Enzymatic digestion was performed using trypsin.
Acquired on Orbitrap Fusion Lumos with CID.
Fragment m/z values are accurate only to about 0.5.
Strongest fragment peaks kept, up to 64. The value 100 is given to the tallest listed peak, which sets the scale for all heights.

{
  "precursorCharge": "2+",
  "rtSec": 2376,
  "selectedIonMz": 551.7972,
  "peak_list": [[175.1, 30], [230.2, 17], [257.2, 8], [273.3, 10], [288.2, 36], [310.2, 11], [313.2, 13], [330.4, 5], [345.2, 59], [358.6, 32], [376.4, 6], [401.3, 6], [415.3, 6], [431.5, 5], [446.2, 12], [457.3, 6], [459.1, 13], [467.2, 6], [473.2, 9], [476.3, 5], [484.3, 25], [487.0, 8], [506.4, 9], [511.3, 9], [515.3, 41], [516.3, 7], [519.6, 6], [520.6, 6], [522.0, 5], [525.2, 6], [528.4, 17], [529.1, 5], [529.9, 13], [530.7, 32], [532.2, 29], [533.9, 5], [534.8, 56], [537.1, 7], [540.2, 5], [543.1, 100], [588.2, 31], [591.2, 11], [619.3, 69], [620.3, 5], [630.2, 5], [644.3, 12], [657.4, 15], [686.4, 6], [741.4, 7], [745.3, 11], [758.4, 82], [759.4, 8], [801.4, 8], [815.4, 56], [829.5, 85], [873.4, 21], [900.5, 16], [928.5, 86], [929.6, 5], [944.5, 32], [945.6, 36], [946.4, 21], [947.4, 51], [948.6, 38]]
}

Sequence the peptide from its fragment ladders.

Charge 2+ and m/z 551.7972 put the neutral mass of the precursor at 1101.580 Da.

Reading from the C-terminal end, the y series starts at water plus a proton (19.018):
y1 175.1: +156.1 = R
y 484.3: +309.2 = a gap that this step does not resolve
y 644.3: +160.0 = C(+57.02)
y 758.4: +114.1 = N
From the final y ion to the full peptide (MH+): 344.2 = D with the terminal +229.16

b series from the N-terminal end, starting value H+ (1.007):
b1 345.2: +344.2 = D with the terminal +229.16
b2 459.1: +113.9 = N
b3 619.3: +160.2 = C(+57.02)
b5 829.5: +210.2 = a gap that fits L/I + P (order open)
b6 928.5: +99.0 = V
Difference between MH+ less water and the last b ion: 156.1 = R

The steps fix (+229.16)-DNC(+57.02)[210.2 Da]VR, where a mass stands for residues that they leave open.

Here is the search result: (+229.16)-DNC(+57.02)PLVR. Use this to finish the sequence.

210.2: PL, 210.137 by calculation
Its calculated mass is 1101.580 Da, and the precursor gives 1101.580.

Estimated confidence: secure
Peak annotations:
ion	m/z
y1	175.1
y2-NH3	257.2
b1	345.2
b2	459.1
y4-NH3	467.2
y4	484.3
precursor-H2O++	543.1
a3	591.2
b3	619.3
b3 13C	620.3
y5	644.3
y6-NH3	741.4
y6	758.4
y6 13C	759.4
a5	801.4
b5	829.5
a6	900.5
b6	928.5
b6 13C	929.6